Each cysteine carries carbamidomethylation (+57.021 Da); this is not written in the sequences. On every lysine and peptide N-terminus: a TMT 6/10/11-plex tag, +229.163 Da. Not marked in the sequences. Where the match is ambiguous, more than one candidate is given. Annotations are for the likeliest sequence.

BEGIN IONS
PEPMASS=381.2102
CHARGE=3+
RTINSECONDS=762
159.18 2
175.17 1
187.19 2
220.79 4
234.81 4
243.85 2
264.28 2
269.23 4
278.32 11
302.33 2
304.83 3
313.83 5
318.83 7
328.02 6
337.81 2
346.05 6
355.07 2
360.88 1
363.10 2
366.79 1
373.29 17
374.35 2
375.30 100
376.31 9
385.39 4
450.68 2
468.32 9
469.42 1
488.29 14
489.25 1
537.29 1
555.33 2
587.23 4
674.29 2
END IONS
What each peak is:
373.29	y3 +PTR
187.19	y3^2
488.29	y4 +D
587.23	y5 +V
468.32	b2 +TH
234.81	b2^2
278.32	b3^2 +S
328.02	b4^2 +V
385.39	b5^2 +D
318.83	b4-H2O^2
375.30	prec-H2O^3
374.35	y3 13C
469.42	b2 13C
489.25	y4 13C
Assignment: THSVDPTR [0.99]
Modified residues: only the fixed ones | Molecular formula: C45[13C]4H81N14[15N]O16 | Calculated mass: 1140.6090 Da | Precursor error: -0.2 ppm | Explained intensity: 78% | Precursor neutral mass: 1140.609 Da | Residues the ladder does not order: T1-H2, P6-R8

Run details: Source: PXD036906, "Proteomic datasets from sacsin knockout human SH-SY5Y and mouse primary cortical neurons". This sample is of Mus musculus origin. Proteins were cut into peptides with trypsin. The peptide ions were fragmented by CID. Expect fragment mass errors of up to 0.5 m/z.